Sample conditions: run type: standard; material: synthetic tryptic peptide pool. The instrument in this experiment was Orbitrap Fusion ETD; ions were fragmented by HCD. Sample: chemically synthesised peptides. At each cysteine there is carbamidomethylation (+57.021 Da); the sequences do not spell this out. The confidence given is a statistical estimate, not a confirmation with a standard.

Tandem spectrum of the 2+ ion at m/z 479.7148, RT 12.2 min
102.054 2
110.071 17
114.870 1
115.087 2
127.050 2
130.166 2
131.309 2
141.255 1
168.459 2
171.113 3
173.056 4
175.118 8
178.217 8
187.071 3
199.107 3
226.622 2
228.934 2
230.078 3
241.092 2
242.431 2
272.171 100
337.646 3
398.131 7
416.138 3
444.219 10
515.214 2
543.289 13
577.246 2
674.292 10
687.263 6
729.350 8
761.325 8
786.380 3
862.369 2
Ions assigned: E immonium at 102.054, b2 at 173.056, y1 at 175.118, int. GE at 187.071, b3 at 230.078, y2 at 272.171, b5-H2O at 398.131, b5 at 416.138, y4 at 444.219, b6 at 515.214, y5 at 543.289, b8 at 687.263, y7 at 729.350, y8 at 786.380
Best candidate: GDGGEVGDPR
Conf.: 0.99
Formula: C37H59N13O17; Mass error: -0.1 ppm; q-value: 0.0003; Observed mass: 957.415 Da; Stretches of unproven order: G1-D2, G4-E5, G7-D8